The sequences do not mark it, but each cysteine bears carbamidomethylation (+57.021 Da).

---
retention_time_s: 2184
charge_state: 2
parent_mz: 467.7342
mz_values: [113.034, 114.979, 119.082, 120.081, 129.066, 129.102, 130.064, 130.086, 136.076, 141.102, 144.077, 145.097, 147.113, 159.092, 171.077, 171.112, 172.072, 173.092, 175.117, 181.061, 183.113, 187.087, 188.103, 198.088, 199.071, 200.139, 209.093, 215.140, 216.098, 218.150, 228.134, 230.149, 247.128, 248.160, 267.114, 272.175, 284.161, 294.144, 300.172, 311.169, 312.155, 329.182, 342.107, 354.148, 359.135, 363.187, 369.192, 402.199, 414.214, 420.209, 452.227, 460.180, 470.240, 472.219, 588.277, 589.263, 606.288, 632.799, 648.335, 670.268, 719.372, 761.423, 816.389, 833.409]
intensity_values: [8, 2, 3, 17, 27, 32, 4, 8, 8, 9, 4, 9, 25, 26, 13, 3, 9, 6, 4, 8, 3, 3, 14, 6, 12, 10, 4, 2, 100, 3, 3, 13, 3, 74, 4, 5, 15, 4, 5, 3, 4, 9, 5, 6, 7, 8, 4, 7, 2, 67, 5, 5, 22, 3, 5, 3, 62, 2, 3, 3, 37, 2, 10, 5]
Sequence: TNLWGDTK
Confidence: high
Other contenders: nothing close
Intensity explained: 72% | Backbone bonds with an ion: 7 of 7 | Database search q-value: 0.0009 | Source protein: Serine-repeat antigen protein 6 (SERA6, Q9TY96) | Protein positions: 728-735 | Species: Plasmodium falciparum | Order taken from the database: none
Matched peaks: 129.102 (y1-H2O+), 130.086 (y1-NH3+), 147.113 (y1+), 159.092 (immonium W), 188.103 (a2+), 198.088 (b2-H2O+), 199.071 (b2-NH3+), 200.139 (internal NL-CO), 216.098 (b2+), 228.134 (internal NL), 230.149 (y2-H2O+), 248.160 (y2+), 272.175 (internal LW-CO), 300.172 (internal LW), 311.169 (b3-H2O+), 312.155 (b3-NH3+), 329.182 (b3+), 359.135 (internal WGD), 363.187 (y3+), 402.199 (y4-H2O+), 414.214 (internal NLW), 420.209 (y4+), 460.180 (internal WGDT), 472.219 (internal LWGD), 588.277 (y5-H2O+), 589.263 (y5-NH3+), 606.288 (y5+), 719.372 (y6+), 816.389 (y7-NH3+), 833.409 (y7+)

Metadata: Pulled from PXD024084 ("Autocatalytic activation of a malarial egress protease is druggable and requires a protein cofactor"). organism=Plasmodium falciparum 3D7. The sample: material: schizonts (in human erythrocytes); extract: anti-HA immunoprecipitate, SDS-PAGE gel band; fraction: gel band D. Digestion of the proteins employed trypsin. The spectra come from Orbitrap Fusion Lumos, and fragmentation was by HCD.